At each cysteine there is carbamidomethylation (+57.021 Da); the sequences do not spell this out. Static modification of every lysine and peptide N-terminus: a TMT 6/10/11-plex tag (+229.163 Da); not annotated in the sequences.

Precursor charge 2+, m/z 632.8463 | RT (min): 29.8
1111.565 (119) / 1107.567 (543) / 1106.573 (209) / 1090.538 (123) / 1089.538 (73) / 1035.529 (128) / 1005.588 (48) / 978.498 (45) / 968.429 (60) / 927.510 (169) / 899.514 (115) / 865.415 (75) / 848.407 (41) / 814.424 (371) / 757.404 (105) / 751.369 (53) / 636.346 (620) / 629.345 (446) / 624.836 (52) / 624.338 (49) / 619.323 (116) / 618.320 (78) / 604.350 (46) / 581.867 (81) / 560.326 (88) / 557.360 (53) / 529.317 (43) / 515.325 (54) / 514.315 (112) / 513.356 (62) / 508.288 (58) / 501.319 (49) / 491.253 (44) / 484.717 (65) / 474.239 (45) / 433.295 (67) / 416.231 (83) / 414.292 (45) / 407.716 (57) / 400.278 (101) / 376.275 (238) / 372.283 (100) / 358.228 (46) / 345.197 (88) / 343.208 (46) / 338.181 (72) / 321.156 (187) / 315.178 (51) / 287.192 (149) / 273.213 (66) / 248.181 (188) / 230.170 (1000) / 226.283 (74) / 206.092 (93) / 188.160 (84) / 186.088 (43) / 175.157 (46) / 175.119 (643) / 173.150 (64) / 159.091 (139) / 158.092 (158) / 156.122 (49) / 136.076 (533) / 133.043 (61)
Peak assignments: 136.076 = imm. Y; 158.092 = y1-NH3; 175.119 = y1; 186.088 = QG internal; 230.170 = whole tag; 287.192 = b1; 321.156 = y2-NH3; 338.181 = y2; 372.283 = a2; 400.278 = b2; 508.288 = y4; 514.315 = b3; 619.323 = y5-NH3; 624.338 = precursor-NH3++; 624.836 = precursor-NH3++ isotope; 629.345 = b4; 636.346 = y5; 751.369 = y6; 757.404 = b5; 814.424 = b6; 865.415 = y7; 899.514 = a7; 927.510 = b7; 978.498 = y8
Suggested sequence: GINDQGLYR (high)
Modified residues: only the fixed ones | Chemical formula: C52[13C]4H90N15[15N]O17 | Theoretical neutral mass: 1263.6774 Da | Precursor error: +0.5 ppm | Explained intensity: 60% | Backbone bonds with an ion: 8 of 8 | Protein: Rho GTPase-activating protein 10 (ARHGAP10, A1A4S6) | Residues whose order the peaks leave open: none

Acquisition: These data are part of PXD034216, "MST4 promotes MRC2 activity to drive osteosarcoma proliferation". The material is from Homo sapiens. Experimental condition: strain: SaOS-2; material: osteosarcoma cells; tmt mix: MST4 overexpression and empty vector control, three replicates each. The proteins underwent trypsin digestion. Mass spectrometer Orbitrap Fusion, fragmentation HCD.